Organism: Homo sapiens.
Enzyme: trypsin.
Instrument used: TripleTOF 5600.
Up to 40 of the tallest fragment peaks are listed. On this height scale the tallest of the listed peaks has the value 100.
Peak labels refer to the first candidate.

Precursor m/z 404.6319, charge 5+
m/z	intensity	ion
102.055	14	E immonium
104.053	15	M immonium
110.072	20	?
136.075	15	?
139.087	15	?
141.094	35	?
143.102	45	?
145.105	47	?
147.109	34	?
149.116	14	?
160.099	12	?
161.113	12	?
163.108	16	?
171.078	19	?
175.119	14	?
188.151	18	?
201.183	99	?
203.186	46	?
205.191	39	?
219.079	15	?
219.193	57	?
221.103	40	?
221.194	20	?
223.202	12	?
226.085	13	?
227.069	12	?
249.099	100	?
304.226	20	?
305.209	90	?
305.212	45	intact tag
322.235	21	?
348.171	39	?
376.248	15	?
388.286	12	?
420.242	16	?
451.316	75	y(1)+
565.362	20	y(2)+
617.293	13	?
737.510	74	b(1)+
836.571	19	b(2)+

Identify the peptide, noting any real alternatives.
[+304.2054]-K[+304.2054]VENEDMNK[+304.2054]
Probability: 0.98
Other possibilities: none